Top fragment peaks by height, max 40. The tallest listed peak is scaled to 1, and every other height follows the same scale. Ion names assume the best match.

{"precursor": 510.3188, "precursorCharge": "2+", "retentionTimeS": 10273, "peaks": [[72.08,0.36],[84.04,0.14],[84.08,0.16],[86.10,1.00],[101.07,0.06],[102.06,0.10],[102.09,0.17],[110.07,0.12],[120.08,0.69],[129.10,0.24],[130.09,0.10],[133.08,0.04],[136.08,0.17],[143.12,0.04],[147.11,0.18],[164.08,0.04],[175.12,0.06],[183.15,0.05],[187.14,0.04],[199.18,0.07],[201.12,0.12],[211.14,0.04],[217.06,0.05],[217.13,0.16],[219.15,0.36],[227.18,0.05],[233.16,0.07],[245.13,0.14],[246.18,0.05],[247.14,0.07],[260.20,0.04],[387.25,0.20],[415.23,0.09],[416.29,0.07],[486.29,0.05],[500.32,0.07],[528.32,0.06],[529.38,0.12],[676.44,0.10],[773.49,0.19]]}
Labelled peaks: 147.11 y1 +K; 246.18 y2 +V; 416.29 y4 +GL; 529.38 y5 +I; 676.44 y6 +F; 773.49 y7 +P; 387.25 y7++; 247.14 b2 +FV; 129.10 y1-H2O; 130.09 y1-NH3; 219.15 a2; 217.13 int PF-CO; 245.13 int PF; 415.23 int PFIG; 528.32 int PFIGL; 72.08 immonium V; 84.08 immonium K-NH3; 86.10 immonium L/I; 120.08 immonium F
Peptide call: FVPFIGLVK [near certain]
Theoretical neutral mass: 1018.6215 Da
Precursor error: +1.5 ppm
Cleavages seen: 6 of 8
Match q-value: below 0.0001
Protein match: Phosphofurin acidic cluster sorting protein 2 isoform X1 (si:ch211-126j24.1, A0A8M3ANA9)
Taxon: Danio rerio
Residues the ladder does not order: F1-V2, G6-L7

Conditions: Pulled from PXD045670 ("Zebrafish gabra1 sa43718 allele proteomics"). Sampled organism(s): Danio rerio. Sample conditions: material: whole brain homogenate. The peptides result from digestion with trypsin. Acquired on Q Exactive.